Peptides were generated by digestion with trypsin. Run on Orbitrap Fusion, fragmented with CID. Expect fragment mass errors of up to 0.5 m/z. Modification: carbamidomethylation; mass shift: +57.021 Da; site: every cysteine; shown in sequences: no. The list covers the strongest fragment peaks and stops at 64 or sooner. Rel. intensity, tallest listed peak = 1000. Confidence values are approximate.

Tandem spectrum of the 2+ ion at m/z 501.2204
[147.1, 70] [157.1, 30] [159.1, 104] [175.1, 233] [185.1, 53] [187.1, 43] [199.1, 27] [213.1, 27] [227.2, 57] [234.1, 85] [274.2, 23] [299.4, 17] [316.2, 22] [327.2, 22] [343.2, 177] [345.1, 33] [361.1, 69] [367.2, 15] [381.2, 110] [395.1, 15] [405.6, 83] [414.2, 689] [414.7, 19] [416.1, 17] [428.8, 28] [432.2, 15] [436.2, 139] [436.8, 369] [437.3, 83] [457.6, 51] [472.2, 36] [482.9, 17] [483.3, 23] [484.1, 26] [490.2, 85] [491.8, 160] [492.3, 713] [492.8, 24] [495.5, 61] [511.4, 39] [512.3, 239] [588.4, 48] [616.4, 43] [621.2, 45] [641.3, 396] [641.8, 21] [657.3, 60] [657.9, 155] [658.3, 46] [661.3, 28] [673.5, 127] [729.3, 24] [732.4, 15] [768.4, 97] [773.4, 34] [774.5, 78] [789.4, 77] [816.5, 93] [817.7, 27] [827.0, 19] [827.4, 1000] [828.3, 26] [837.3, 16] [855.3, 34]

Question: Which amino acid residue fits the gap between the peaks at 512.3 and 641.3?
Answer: The gap is 129.0, which matches glutamate (E), residue mass 129.0.

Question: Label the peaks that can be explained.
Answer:
* 234.1 = y2
* 381.2 = y3
* 512.3 = y4
* 641.3 = y5
* 827.4 = y6
* 414.2 = y6^2
* 175.1 = b2
* 361.1 = b3
* 490.2 = b4
* 621.2 = b5
* 768.4 = b6
* 855.3 = b7
* 157.1 = b2-18
* 343.2 = b3-18
* 472.2 = b4-18
* 837.3 = b7-18
* 492.3 = p-18^2
* 159.1 = W immonium
* 828.3 = y6 M+1

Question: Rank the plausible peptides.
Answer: SSWEMFSK (99%)

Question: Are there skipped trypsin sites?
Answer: No.

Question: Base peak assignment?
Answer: The ion observed at m/z 827.4 is y6. It represents the last 6 residues (WEMFSK), charge 1+.

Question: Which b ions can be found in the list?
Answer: b2, b3, b4, b5, b6 and b7.